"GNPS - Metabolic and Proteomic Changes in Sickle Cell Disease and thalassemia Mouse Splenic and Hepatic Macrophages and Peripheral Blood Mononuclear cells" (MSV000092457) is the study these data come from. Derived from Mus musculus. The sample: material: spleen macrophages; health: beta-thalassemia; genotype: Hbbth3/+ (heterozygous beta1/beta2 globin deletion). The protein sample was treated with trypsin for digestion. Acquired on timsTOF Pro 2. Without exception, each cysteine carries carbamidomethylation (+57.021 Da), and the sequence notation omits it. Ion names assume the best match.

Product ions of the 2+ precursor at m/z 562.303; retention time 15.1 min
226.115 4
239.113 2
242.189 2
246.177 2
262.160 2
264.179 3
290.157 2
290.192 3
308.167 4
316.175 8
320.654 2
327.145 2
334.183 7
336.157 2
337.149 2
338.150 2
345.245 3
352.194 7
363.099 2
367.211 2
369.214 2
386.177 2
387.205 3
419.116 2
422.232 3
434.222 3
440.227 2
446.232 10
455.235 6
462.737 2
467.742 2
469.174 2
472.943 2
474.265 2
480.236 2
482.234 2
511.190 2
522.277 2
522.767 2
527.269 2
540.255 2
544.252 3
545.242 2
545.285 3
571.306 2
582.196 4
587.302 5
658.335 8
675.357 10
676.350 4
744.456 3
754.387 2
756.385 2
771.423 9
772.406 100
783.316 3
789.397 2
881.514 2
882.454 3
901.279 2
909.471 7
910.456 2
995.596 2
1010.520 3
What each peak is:
239.113: int. TH
334.183: b3-H2O
352.194: b3
446.232: y7-H2O++
455.235: y7++
544.252: y4-H2O
545.242: y4-NH3
658.335: y5-NH3
675.357: y5
754.387: y6-H2O
772.406: y6
909.471: y7
1010.520: y8
Peptide call: LTHPISNWR (probable, 90%)
Molecular formula: C51H78N16O13
Matched intensity: 55%
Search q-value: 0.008